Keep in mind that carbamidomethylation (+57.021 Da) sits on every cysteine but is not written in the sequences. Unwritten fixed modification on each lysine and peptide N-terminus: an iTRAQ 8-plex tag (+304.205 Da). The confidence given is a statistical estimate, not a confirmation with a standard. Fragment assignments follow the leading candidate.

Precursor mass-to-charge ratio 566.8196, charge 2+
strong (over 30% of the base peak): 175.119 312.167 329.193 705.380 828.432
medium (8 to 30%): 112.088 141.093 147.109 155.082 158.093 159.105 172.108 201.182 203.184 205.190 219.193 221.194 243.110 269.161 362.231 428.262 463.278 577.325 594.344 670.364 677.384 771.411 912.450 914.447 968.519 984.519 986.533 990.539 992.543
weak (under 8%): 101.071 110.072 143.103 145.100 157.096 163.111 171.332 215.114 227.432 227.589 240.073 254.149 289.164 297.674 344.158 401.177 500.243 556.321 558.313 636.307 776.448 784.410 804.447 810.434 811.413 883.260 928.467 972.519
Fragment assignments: 329.19 -> y3 | 312.17 -> y3-NH3 | 175.12 -> y1 | 705.38 -> b4 | 577.33 -> b3 | 670.36 -> y6 | 362.23 -> b1 | 428.26 -> y4 | 677.38 -> a4 | 771.41 -> y7 | 112.09 -> imm(R-NH3) | 158.09 -> y1-NH3 | 463.28 -> b2 | 804.45 -> b5 | 215.11 -> y2-NH3 | 556.32 -> y5 | 101.07 -> imm(Q) | 344.16 -> internal-TNQ | 558.31 -> prec-NH3^2+ | 254.15 -> internal-VPG
Top hit: GTNQVPGR
Reliability: 99%
Other candidates: n/a
Modified residues: only the fixed ones
Theoretical neutral mass: 1131.6303 Da
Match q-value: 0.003
Organism: Capra hircus

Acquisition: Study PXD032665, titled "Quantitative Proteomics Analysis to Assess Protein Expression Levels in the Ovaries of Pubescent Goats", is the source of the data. Organism: Capra hircus. The sample: strain: Anhui white goat; material: ovary; itraq mix: prepubertal and pubertal ovaries. Proteins were cut into peptides with trypsin. Acquisition instrument: Q Exactive HF.